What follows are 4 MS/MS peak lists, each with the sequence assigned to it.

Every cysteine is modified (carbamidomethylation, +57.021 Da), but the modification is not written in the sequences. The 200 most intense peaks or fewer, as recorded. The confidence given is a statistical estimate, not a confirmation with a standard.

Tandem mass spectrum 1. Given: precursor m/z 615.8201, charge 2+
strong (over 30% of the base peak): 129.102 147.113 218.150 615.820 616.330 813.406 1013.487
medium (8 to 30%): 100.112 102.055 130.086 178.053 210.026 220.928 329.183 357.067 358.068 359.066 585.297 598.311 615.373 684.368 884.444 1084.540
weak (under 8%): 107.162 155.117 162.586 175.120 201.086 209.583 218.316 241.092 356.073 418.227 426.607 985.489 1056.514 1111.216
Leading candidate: RVEAEVEAEAK
P(correct): 99%
Lower-ranked matches: none found
Modified residues: none
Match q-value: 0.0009
Observed mass: 1229.626 Da
Residues the ladder does not order: R1-E5
Peak labels: Imm-E = 102.055, y1-H2O = 129.102, y1-NH3 = 130.086, y1 = 147.113, internal EA = 201.086, y2 = 218.150, y3-H2O = 329.183, y4 = 418.227, b5 = 585.297, parent++ = 615.820, b6 = 684.368, b7 = 813.406, b8 = 884.444, a9 = 985.489, b9 = 1013.487, y10-H2O = 1056.514

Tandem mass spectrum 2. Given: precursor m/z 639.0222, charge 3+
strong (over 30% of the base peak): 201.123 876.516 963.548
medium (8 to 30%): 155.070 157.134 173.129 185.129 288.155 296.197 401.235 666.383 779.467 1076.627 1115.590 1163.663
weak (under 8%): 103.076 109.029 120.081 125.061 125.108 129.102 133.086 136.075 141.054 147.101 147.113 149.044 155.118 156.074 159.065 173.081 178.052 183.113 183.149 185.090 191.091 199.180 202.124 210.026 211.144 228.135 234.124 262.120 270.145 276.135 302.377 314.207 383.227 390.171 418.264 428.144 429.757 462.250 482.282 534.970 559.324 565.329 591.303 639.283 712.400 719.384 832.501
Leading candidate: ALLNFAGLPADIKESVEK
P(correct): 90%
Lower-ranked matches: none found
Modified residues: none
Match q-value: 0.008
Observed mass: 1914.045 Da
Residues the ladder does not order: A1-L2, L3-F5, A6-L8, P9-I12, S15-E17
Peak labels: Imm-F = 120.081, y1-H2O = 129.102, y1 = 147.113, a2 = 157.134, b2 = 185.129, y4 = 462.250, b5 = 559.324, y5 = 591.303, y6 = 719.384, y10 = 1115.590

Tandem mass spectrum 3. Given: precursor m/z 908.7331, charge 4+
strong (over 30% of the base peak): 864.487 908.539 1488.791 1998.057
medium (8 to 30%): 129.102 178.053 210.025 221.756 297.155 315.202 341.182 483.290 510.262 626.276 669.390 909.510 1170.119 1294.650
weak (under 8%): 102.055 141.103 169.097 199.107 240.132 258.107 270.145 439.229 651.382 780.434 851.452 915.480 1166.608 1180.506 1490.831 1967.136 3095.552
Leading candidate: LKVEGAAPAAEEQPTAAPAQAAAPAAEQKPAAAAPAPAK
P(correct): 90%
Lower-ranked matches: none found
Modified residues: none
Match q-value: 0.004
Observed mass: 3630.903 Da
Residues the ladder does not order: L1-A7, P8-E12, P14-A17, P18-A19, P24-K29, P30-A34, P35-A36, P37-K39
Peak labels: Imm-E = 102.055, y1-H2O = 129.102, internal AP-CO = 141.103, internal AP = 169.097, internal PT = 199.107, internal AAP = 240.132, internal EQ = 258.107, internal PTA = 270.145, internal PAQ = 297.155, y3 = 315.202, internal PTAA = 341.182, internal PAQAA = 439.229, y5 = 483.290, internal PAQAAA = 510.262, internal PAAEEQ = 626.276, b7-H2O = 651.382, b7 = 669.390, y17++ = 780.434, y19++ = 851.452, y10 = 864.487, y20++ = 915.480, b12 = 1166.608, b13 = 1294.650, y16 = 1488.791, y22 = 1998.057

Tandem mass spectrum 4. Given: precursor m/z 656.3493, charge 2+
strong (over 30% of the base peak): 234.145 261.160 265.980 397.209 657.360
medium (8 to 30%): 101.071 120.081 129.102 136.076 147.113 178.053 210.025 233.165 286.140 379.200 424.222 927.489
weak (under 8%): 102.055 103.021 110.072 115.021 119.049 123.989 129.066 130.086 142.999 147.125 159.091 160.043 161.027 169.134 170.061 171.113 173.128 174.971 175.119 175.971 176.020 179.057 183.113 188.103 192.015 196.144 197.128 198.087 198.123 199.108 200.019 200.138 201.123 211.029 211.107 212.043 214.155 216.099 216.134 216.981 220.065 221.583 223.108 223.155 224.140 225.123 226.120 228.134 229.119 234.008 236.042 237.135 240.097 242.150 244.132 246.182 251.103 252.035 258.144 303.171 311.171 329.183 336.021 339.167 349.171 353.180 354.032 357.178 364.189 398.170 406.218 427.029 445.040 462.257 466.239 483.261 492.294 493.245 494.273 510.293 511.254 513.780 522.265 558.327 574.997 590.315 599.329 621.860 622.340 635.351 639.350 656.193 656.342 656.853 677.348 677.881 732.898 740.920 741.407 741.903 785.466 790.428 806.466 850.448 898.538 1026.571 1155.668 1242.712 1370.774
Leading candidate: DGLVHISQISDK
P(correct): 90%
Lower-ranked matches: DGLVHISQIDSK [5%]
Modified residues: none
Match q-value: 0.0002
Observed mass: 1310.684 Da
Residues the ladder does not order: D1-L3, S10-D11
Peak labels under the best match: Imm-Q = 101.071, Imm-H = 110.072, y1-H2O = 129.102, y1-NH3 = 130.086, y1 = 147.113, y2-H2O = 244.132, a3 = 258.144, b3 = 286.140, y3 = 349.171, y4 = 462.257, a5 = 494.273, y9++ = 513.780, b5 = 522.265, y5 = 590.315, b6 = 635.351, y6 = 677.348, y7 = 790.428, b8 = 850.448, y8 = 927.489, y9 = 1026.571

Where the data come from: Proteolysis was carried out with trypsin. Instrument | Orbitrap Fusion. Multiply charged fragments may be listed at their singly charged m/z, since the data were charge-deconvoluted.